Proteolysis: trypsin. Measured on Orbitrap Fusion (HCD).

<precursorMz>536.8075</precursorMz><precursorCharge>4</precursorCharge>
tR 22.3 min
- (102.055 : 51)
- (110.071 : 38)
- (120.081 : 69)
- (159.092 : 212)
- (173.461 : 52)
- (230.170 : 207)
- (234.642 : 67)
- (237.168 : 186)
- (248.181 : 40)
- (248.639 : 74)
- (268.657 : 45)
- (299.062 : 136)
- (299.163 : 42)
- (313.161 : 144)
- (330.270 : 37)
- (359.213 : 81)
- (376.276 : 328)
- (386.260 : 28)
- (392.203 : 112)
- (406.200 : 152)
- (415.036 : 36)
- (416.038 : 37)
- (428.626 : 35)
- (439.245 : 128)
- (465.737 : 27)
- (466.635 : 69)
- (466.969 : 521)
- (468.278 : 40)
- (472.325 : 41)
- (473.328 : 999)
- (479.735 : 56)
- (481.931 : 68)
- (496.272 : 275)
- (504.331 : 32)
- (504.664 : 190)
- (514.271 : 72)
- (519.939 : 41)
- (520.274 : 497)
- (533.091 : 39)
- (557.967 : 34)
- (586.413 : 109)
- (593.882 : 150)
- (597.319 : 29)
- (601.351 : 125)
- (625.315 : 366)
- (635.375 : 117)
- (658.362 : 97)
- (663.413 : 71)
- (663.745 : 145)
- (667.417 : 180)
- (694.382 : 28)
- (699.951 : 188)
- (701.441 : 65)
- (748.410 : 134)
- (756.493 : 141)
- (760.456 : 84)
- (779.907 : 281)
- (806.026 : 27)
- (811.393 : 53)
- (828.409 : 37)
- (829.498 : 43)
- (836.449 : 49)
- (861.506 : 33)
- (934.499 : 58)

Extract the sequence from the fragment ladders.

With m/z 536.8075 and charge 4+, the precursor has a neutral mass of 2143.201 Da.

Series: y; read from: C-terminus; start: water plus a proton (19.018):
y1 376.276: +357.258 = K(+229.16)
y2 473.328: +97.052 = P
y3 586.413: +113.085 = L/I
y4 701.441: +115.028 = D
y5 829.498: +128.057 = Q
What is left from the last y ion to MH+: 1314.71 = an unread stretch

b ladder as read from the N-terminus, with a proton (1.007) as the base:
b1 359.213: +358.206 = E with the terminal +229.16
b2 496.272: +137.059 = H
b3 625.315: +129.043 = E
b4 811.393: +186.078 = W

Between the cleavages of b 811.393 and y 829.498, by the precursor mass: 504.32 = a gap consistent with F + K(+229.16)

From these steps alone: [+229.1629]-EHEW<504.32>QDLPK[+229.1629]. Leu and Ile weigh the same, so both are written L.

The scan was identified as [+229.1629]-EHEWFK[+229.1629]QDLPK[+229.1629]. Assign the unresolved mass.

FK[+229.1629] weighs 504.326, for the gap of 504.32.
Whole peptide: calculated 2143.203 Da, measured 2143.201.

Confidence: firm
What each peak is: E immonium 102.055, H immonium 110.071, F immonium 120.081, W immonium 159.092, cleaved tag 230.170, y2^2+ 237.168, b2^2+ 248.639, b3^2+ 313.161, b1 359.213, y1 376.276, b4^2+ 406.200, b6^3+ 439.245, a2 468.278, y2 473.328, b5^2+ 479.735, b7^3+ 481.931, b2 496.272, b8^3+ 520.274, b9^3+ 557.967, y3 586.413, y6^2+ 593.882, a3 597.319, internal-K[+229.1629]QD 601.351, b3 625.315, b6^2+ 658.362, y7^2+ 667.417, y4 701.441, y8^2+ 760.456, b8^2+ 779.907, b4 811.393, y5 829.498, b9^2+ 836.449